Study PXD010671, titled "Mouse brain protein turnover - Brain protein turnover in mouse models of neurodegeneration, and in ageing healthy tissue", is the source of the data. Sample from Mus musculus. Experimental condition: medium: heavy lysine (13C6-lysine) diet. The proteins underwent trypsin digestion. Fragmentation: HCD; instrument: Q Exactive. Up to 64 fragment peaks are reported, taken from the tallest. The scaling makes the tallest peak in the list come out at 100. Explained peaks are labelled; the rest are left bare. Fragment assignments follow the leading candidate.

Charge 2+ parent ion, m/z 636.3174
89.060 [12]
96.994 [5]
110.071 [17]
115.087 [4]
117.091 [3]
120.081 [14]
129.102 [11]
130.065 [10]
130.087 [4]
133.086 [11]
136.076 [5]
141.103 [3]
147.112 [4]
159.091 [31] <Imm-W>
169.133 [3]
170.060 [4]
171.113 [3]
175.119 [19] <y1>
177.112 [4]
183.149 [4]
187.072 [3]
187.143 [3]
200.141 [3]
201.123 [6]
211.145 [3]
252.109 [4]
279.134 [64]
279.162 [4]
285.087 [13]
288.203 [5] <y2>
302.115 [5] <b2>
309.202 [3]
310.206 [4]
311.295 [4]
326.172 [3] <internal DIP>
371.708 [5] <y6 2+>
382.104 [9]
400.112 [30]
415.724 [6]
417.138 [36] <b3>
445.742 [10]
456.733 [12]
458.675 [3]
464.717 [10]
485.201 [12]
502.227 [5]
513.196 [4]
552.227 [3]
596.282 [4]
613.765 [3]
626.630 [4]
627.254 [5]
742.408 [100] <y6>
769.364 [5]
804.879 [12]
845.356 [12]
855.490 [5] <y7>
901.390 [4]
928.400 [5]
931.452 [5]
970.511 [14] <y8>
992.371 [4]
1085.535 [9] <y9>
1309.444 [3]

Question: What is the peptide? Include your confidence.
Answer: WDDIPVEELR
Certainty: 99%

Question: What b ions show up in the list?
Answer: b2 and b3.

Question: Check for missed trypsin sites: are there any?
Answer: Zero.

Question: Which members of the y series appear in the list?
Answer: y1, y2, y6, y7, y8 and y9.

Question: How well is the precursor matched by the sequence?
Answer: Theoretical m/z = 636.3170, thus error = +0.7 ppm.